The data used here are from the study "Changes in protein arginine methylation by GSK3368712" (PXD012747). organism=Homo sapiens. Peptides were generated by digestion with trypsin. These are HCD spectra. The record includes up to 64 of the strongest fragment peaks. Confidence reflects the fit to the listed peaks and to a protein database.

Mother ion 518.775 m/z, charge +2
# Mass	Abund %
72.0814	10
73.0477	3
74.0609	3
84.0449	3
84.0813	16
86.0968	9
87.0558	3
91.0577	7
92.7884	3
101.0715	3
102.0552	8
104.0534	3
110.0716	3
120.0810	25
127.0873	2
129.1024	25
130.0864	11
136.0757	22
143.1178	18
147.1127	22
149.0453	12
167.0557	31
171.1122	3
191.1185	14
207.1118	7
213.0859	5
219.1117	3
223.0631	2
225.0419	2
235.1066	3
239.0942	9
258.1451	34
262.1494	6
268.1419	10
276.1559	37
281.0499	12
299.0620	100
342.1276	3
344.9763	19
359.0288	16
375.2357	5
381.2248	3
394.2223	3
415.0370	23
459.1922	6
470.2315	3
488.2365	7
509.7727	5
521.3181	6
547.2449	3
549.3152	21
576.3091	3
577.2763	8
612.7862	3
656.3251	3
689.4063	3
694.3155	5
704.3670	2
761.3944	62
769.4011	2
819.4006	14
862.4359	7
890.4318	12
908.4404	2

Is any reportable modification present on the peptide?
Yes, record cyclisation to pyroglutamate on the N-terminus.

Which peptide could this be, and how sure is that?
[Gln->pyro-Glu]-QRLPAPDEK 0.99

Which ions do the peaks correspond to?
ion	m/z
y1	147.1127
y2	276.1559
y4	488.2365
y6	656.3251
b2	268.1419
b3	381.2248
b5	549.3152
b7	761.3944
b8	890.4318
y1-H2O	129.1024
y1-NH3	130.0864
y2-H2O	258.1451
a1	84.0449
a5	521.3181
p-H2O²⁺	509.7727
int. PDE	342.1276
Imm-K-NH3	84.0813
Imm-L/I	86.0968
Imm-Q	101.0715
Imm-E	102.0552

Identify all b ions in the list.
b2, b3, b5, b7 and b8.

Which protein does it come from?
Glycogen phosphorylase, muscle form (PYGM, P00489, Oryctolagus cuniculus), residues 833 to 841.

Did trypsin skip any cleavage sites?
1 (after R2).

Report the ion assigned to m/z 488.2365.
The ion y4 gives the peak at m/z 488.2365; it corresponds to the last 4 residues (PDEK), charge 1+.